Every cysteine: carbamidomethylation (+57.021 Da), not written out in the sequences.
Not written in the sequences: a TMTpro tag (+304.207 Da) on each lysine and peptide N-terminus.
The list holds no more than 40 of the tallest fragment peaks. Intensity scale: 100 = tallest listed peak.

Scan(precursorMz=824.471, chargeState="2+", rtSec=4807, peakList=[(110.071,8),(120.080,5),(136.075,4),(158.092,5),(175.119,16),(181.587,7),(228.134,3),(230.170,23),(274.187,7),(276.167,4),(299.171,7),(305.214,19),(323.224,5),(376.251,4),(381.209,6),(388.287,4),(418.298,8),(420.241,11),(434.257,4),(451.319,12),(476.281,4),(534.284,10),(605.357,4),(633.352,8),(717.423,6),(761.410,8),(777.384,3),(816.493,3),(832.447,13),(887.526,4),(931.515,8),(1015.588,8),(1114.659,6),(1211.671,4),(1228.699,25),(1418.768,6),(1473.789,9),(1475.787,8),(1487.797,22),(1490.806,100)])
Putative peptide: DNVQAVQLLSTR (99%)
Elemental formula: C64[13C]7H123N19[15N]2O23; Monoisotopic mass: 1646.9276 Da; Share of listed intensity explained: 41%; Cleavages seen: 9 of 11; Protein match: Cytoskeleton-associated protein 2 (Ckap2, Q3V1H1); Protein's organism: Mus musculus
Ion assignments:
- 1228.70: y11
- 305.21: tag ion
- 175.12: y1
- 832.45: b5
- 420.24: b1
- 534.28: b2
- 761.41: b4
- 633.35: b3
- 1015.59: y9
- 931.52: b6
- 299.17: internal-VQA
- 1114.66: y10
- 717.42: y6
- 158.09: y1-NH3
- 887.53: y8
- 476.28: y4
- 1211.67: y11-NH3
- 605.36: a3
- 276.17: y2
- 816.49: y7

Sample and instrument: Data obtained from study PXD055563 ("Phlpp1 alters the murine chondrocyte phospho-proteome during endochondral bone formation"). The material is from Mus musculus. Enzyme: trypsin. Which instrument? Orbitrap Fusion Lumos.